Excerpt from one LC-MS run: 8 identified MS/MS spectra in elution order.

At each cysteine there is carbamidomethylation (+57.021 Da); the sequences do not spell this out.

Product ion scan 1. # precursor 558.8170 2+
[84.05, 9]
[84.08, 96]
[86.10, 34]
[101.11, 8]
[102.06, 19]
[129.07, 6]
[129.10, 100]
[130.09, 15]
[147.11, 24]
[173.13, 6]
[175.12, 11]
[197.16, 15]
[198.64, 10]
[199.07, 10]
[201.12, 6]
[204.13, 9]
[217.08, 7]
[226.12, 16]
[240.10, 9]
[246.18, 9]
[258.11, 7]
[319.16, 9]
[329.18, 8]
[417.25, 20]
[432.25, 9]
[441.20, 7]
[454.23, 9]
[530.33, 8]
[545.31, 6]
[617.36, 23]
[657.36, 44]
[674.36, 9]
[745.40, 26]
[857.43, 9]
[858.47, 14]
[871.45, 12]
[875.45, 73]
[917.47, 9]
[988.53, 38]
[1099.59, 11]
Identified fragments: 147.11 (y1), 246.18 (y2), 417.25 (y4), 530.33 (y5), 617.36 (y6), 875.45 (y8), 988.53 (y9), 871.45 (b8), 129.10 (y1-18), 130.09 (y1-17), 857.43 (y8-18), 101.11 (a1), 84.05 (imm E-18), 84.08 (imm K-17), 86.10 (imm L/I), 102.06 (imm E)
Possible sequences:
1) KIEESIGNVK | 99%

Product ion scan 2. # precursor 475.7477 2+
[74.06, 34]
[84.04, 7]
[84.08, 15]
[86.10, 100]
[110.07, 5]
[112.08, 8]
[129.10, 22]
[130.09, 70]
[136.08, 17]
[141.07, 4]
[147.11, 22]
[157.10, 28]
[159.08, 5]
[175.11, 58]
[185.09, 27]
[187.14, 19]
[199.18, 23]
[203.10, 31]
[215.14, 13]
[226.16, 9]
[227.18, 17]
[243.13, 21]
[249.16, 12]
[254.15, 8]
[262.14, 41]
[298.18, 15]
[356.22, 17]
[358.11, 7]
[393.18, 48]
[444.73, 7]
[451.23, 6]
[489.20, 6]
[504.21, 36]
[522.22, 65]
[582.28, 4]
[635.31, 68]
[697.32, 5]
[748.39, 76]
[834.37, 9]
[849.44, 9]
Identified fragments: 147.11 (y1), 262.14 (y2), 393.18 (y3), 522.22 (y4), 635.31 (y5), 748.39 (y6), 849.44 (y7), 203.10 (b2), 129.10 (y1-18), 130.09 (y1-17), 504.21 (y4-18), 185.09 (b2-18), 298.18 (b3-18), 74.06 (a1), 175.11 (a2), 187.14 (internal TL-28), 199.18 (internal LI-28), 215.14 (internal TL), 227.18 (internal LI), 243.13 (internal IE), 356.22 (internal LIE), 489.20 (internal IEMD), 84.04 (imm E-18), 84.08 (imm K-17), 86.10 (imm L/I)
Possible sequences:
1) TTLIEMDK | 99%

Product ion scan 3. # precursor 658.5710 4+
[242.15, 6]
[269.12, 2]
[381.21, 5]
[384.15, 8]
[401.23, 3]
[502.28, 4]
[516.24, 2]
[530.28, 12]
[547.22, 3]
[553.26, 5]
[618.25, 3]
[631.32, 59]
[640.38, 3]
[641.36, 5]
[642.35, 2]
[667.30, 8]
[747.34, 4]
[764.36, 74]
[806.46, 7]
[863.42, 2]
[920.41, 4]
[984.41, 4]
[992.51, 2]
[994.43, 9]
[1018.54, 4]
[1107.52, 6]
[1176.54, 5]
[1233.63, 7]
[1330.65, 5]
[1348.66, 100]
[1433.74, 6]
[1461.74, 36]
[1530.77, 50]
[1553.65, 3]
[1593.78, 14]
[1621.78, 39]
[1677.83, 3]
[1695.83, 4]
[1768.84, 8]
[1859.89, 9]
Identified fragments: 381.21 (y3), 553.26 (y5), 667.30 (y6), 764.36 (y7), 863.42 (y8), 242.15 (b3), 806.46 (b8), 1018.54 (b10), 1233.63 (b12), 1348.66 (b13), 1461.74 (b14), 1621.78 (b15), 1768.84 (b16), 747.34 (y7-17), 1330.65 (b13-18), 1433.74 (a14), 1593.78 (a15), 269.12 (internal PNG), 384.15 (internal PNGD), 547.22 (internal PNGDY), 618.25 (internal PNGDYA)
Possible sequences:
1) AGLISAHRPDSQDICFVPNGDYAK | 99%

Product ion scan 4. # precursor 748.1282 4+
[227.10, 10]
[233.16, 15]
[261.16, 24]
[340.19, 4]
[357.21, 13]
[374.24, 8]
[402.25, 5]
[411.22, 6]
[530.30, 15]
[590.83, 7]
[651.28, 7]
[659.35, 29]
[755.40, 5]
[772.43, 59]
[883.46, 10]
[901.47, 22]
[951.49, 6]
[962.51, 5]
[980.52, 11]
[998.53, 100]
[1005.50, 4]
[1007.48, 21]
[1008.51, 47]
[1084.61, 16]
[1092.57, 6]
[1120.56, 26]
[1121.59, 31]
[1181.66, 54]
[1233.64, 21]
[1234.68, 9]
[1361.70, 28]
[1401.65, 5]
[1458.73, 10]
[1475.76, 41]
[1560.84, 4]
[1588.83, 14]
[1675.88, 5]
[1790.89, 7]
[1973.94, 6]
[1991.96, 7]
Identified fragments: 402.25 (y3), 530.30 (y4), 659.35 (y5), 772.43 (y6), 901.47 (y7), 998.53 (y8), 1401.65 (y12), 357.21 (b3), 755.40 (b7), 1007.48 (b9), 1120.56 (b10), 1233.64 (b11), 1361.70 (b12), 1475.76 (b13), 1588.83 (b14), 1675.88 (b15), 1790.89 (b16), 1991.96 (b18), 883.46 (y7-18), 980.52 (y8-18), 340.19 (b3-17), 1458.73 (b13-17), 1973.94 (b18-18), 1092.57 (a10), 1560.84 (a14), 227.10 (internal PE), 651.28 (internal PATEHD)
Possible sequences:
1) KIDPATEHDILQNLSDSNPELEQNIR | 99%
Probably co-isolated: FLIIGNQNAITYK (2+), giving 261.16 (b2), 374.24 (b3), 411.22 (y3), 951.49 (y8), 1008.51 (y9), 1084.61 (b10), 1121.59 (y10), 1234.68 (y11)

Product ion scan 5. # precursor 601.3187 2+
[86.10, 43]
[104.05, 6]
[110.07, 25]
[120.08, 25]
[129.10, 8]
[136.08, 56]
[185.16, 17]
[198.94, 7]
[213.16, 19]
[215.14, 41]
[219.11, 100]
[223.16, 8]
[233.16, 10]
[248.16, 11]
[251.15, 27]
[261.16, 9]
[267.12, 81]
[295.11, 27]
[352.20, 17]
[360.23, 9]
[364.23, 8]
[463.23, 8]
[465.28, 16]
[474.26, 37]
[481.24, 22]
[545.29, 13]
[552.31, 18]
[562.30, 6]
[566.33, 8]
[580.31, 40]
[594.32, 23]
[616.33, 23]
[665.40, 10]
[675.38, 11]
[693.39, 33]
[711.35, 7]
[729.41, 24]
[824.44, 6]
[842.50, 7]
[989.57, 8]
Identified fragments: 215.14 (y2), 465.28 (y4), 295.11 (b2), 267.12 (a2), 352.20 (internal TIH), 364.23 (internal IHL), 481.24 (internal ETIH), 86.10 (imm L/I), 104.05 (imm M), 110.07 (imm H), 136.08 (imm Y)
Possible sequences:
1) YMVETIHLPV | 90%
Probably co-isolated: VLFLIAAPETK (2+), giving 213.16 (b2), 248.16 (y2), 360.23 (b3), 474.26 (y4), 545.29 (y5), 616.33 (y6), 729.41 (y7), 842.50 (y8), 989.57 (y9)

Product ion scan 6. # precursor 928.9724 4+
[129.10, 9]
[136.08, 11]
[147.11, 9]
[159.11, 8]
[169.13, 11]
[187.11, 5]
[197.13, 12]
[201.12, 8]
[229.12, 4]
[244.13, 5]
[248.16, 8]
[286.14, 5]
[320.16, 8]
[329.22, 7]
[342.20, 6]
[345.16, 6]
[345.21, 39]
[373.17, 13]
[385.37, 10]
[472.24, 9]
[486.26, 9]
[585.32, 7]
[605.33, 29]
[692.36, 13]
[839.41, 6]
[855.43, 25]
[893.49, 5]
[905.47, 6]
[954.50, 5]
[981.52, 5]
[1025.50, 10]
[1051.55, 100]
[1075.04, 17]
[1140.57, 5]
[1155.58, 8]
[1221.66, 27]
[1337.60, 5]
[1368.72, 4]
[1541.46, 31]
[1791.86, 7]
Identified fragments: 147.11 (y1), 248.16 (y2), 345.21 (y3), 605.33 (y5), 692.36 (y6), 855.43 (y7), 954.50 (y8), 1051.55 (y9), 1221.66 (y11), 187.11 (b2), 244.13 (b3), 472.24 (b5), 585.32 (b6), 129.10 (y1-18), 159.11 (a2), 169.13 (internal PV-28), 197.13 (internal PV), 201.12 (internal ID-28), 229.12 (internal ID), 286.14 (internal GID), 342.20 (internal IDI), 345.16 (internal MAAA), 373.17 (internal SGID), 136.08 (imm Y)
Possible sequences:
1) VSGIDIIITGDTHHLFGNEQMAAAGLPVYSPYPTK | 90%

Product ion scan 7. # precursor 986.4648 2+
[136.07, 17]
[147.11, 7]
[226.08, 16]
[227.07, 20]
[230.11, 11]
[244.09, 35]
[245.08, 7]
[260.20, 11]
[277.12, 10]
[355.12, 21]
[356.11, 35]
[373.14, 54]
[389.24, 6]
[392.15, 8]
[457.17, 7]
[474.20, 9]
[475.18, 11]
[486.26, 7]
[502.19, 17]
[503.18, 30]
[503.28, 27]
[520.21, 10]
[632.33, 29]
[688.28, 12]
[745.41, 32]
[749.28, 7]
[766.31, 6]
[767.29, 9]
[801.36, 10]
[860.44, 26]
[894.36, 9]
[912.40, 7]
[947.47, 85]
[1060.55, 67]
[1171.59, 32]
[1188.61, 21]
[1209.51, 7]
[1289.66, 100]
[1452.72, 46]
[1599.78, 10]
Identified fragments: 147.11 (y1), 260.20 (y2), 389.24 (y3), 503.28 (y4), 632.33 (y5), 745.41 (y6), 860.44 (y7), 947.47 (y8), 1060.55 (y9), 1188.61 (y10), 1289.66 (y11), 1452.72 (y12), 1599.78 (y13), 244.09 (b2), 373.14 (b3), 520.21 (b4), 486.26 (y4-17), 1171.59 (y10-17), 226.08 (b2-18), 227.07 (b2-17), 355.12 (b3-18), 356.11 (b3-17), 502.19 (b4-18), 503.18 (b4-17), 766.31 (b6-18), 767.29 (b6-17), 894.36 (b7-18), 1209.51 (b10-18), 230.11 (internal TQ), 245.08 (internal DE), 277.12 (internal EF), 392.15 (internal DEF), 136.07 (imm Y)
Possible sequences:
1) QDEFYTQLSDIENELK | 99%

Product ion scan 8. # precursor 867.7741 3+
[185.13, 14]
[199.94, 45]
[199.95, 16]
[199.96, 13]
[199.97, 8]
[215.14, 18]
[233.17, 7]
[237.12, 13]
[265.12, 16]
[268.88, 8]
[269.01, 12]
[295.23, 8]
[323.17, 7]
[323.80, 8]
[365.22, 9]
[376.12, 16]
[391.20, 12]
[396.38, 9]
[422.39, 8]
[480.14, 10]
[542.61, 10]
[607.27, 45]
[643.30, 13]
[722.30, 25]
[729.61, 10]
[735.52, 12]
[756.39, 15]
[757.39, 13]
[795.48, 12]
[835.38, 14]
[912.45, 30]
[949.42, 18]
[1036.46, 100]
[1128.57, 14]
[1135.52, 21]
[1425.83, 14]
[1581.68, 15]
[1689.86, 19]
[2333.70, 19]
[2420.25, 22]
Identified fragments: 391.20 (y3), 607.27 (y5), 722.30 (y6), 835.38 (y7), 949.42 (y8), 1036.46 (y9), 1135.52 (y10), 1581.68 (y14), 185.13 (b2), 376.12 (internal MDE)
Possible sequences:
1) ALLTNAPILIMDEAVSNLDSESER | 90%

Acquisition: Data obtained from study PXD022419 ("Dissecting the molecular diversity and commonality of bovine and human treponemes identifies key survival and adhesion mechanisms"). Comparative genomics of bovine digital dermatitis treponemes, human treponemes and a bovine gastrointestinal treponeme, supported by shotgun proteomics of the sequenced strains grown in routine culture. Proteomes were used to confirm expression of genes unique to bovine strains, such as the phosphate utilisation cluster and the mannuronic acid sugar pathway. The sample: organism: Treponema phagedenis; material: cell pellet. Proteins were cut into peptides with trypsin. MS used: Q Exactive.